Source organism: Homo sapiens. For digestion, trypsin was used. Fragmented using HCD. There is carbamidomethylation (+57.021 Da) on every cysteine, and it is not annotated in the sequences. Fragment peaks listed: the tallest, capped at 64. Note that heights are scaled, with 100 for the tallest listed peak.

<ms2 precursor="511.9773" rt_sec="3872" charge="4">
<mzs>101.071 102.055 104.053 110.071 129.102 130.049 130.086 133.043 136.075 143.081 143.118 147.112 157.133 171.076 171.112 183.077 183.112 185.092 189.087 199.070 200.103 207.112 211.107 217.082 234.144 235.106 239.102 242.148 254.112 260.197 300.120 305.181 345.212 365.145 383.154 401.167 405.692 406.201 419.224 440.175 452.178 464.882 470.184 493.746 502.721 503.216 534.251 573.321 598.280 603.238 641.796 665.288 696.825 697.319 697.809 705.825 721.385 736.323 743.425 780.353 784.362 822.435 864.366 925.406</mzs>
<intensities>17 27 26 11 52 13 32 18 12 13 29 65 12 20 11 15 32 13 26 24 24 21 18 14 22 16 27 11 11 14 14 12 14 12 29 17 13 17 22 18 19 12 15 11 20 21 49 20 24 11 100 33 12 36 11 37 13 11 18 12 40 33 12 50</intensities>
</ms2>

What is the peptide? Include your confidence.
ESTTSEQSARMTAMDNASK [firm]

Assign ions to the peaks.
101.071,Imm-Q
102.055,a1
104.053,Imm-M
129.102,y1-H2O
130.086,y1-NH3
147.112,y1
189.087,a2
199.070,b2-H2O
217.082,b2
234.144,y2
300.120,b3-H2O
305.181,y3
401.167,b4-H2O
419.224,y4
534.251,y5
598.280,y11 2+
641.796,y12 2+
665.288,y6
696.825,y13-H2O 2+
705.825,y13 2+
736.323,y7

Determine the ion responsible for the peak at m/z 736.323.
m/z 736.323, ion y7, the last 7 residues (AMDNASK), charge 1+.

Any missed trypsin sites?
Yes, 1: after R10.

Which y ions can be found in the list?
y1, y2, y3, y4, y5, y6, y7, y11, y12 and y13.

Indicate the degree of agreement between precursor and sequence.
m/z calculated: 511.9782. Resulting error: -1.8 ppm.